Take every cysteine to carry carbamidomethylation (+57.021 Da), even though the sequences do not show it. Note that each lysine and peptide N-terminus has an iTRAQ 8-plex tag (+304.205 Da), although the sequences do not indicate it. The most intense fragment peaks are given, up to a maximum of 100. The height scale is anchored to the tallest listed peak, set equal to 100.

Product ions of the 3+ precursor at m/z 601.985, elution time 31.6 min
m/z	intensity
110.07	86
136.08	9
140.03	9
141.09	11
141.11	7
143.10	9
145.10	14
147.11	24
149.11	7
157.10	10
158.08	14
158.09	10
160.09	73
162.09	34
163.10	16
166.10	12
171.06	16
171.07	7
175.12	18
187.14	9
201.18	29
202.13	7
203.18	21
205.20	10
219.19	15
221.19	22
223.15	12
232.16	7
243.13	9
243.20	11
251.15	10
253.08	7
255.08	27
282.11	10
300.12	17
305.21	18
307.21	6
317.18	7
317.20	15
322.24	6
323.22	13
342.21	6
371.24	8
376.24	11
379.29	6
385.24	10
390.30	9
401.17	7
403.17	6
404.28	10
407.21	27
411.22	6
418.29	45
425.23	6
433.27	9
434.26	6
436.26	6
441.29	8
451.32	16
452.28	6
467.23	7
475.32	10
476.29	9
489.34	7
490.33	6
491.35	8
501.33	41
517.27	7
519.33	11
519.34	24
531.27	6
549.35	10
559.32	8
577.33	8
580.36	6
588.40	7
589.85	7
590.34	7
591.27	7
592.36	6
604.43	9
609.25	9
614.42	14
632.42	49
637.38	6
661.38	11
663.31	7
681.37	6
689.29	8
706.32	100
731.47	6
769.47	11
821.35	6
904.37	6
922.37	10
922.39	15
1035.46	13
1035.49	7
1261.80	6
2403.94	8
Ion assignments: 175.12 [y(1)], 407.21 [y(3)], 706.32 [y(6)], 821.35 [y(7)], 922.39 [y(8)], 1035.46 [y(9)], 418.29 [b(1)], 519.34 [b(2)], 632.42 [b(3)], 385.24 [b(4)^2], 158.09 [y(1)-17], 689.29 [y(6)-17], 904.37 [y(8)-18], 501.33 [b(2)-18], 614.42 [b(3)-18], 376.24 [b(4)-18^2], 390.30 [a(1)], 491.35 [a(2)], 604.43 [a(3)], 282.11 [internal-DPS-18], 300.12 [internal-DPS], 467.23 [internal-HITD], 110.07 [Imm-H]
Peptide: ITLHITDPSDMTR
Posterior probability: 99%
Formula: C70[13C]7H130N21[15N]O25S
Backbone bonds with an ion: 9 of 12
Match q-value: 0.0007
Protein's organism: Mus musculus
Order taken from the database: P8-D10, M11-T12

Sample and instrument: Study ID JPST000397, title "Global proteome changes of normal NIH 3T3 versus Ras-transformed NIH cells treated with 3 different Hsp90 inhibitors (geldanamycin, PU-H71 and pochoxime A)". Taxon: Mus musculus. Sample conditions: material: cultured fibroblast cells; time: 24 h treatment; medium: DMEM with 10% fetal bovine serum; mixed in run: normal NIH-3T3 and Ras-transformed NIH-3T3 cells treated with vehicle (DMSO), geldanamycin, PU-H71 or pochoxime A. Cleaved with trypsin. MS used: TripleTOF 5600.